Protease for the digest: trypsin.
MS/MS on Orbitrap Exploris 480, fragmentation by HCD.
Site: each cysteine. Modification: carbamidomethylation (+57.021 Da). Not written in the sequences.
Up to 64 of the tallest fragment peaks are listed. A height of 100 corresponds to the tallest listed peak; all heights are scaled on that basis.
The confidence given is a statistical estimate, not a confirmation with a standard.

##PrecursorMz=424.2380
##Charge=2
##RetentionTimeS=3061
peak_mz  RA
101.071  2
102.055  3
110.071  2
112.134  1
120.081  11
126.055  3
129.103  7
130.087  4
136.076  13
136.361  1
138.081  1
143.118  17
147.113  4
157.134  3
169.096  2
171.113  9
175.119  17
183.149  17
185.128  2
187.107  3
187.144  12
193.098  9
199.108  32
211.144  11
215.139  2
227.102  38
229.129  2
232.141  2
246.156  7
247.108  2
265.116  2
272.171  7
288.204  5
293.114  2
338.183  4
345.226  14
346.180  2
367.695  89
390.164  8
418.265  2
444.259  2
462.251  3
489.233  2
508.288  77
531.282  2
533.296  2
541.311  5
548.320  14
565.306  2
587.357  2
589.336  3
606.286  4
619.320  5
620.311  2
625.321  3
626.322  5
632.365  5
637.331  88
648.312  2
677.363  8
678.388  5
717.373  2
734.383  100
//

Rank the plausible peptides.
IPEYVAR
Conf.: very high

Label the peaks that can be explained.
175.119  y1
246.156  y2
345.226  y3
508.288  y4
637.331  y5
734.383  y6
367.695  y6^2
211.144  b2
229.129  y2-NH3
619.320  y5-H2O
183.149  a2
143.118  internal-VA-CO
171.113  internal-VA
199.108  internal-PE-CO
227.102  internal-PE
265.116  internal-EY-CO
293.114  internal-EY
390.164  internal-PEY
489.233  internal-PEYV
102.055  E immonium
136.076  Y immonium

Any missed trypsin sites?
No.

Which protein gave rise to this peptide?
Citrate synthase (ccsA, Q1MH41, Rhizobium johnstonii), residues 285 to 291 (not unique: other genes encoding it, 1).